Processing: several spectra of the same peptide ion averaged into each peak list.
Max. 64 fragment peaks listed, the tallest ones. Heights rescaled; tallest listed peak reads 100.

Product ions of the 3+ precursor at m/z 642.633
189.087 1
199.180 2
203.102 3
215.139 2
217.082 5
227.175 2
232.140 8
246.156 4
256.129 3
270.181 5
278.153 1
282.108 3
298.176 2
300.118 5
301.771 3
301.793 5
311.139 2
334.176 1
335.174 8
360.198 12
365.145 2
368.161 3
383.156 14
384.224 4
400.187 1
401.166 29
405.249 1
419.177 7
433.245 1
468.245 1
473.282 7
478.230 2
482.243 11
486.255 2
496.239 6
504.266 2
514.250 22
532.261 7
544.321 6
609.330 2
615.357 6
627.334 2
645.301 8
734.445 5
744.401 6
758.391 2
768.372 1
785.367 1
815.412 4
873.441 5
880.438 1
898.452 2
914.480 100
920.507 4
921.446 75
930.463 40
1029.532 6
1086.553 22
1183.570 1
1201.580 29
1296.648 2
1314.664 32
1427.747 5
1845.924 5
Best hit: DTT[+79.9663]TIIDGVGEEAAIQGR
Confidence: about even
Close rivals: DTTT[+79.9663]IIDGVGEEAAIQGR, less likely; DT[+79.9663]TTIIDGVGEEAAIQGR, less likely
Organism: Escherichia coli
Matched peaks, assuming the first: 930.463 -> y(9), 1314.664 -> y(13), 1201.580 -> y(12), 401.166 -> b(4)-H3PO4, 514.250 -> b(5)-H3PO4, 1086.553 -> y(11), 360.198 -> y(3), 232.140 -> y(2), 473.282 -> y(4), 615.357 -> y(6), 744.401 -> y(7), 1029.532 -> y(10), 544.321 -> y(5), 217.082 -> b(2), 300.118 -> b(3)-H3PO4, 873.441 -> y(8), 1427.747 -> y(14), 384.224 -> AAIQ internal, 627.334 -> b(6)-H3PO4, 215.139 -> TI internal, 199.180 -> II-CO internal, 227.175 -> II internal, 898.452 -> b(9)-H3PO4, 1296.648 -> y(13)-H2O, 189.087 -> a(2), 1183.570 -> y(12)-H2O

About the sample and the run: Sampled organism(s): Escherichia coli. Spectra were acquired by HCD fragmentation.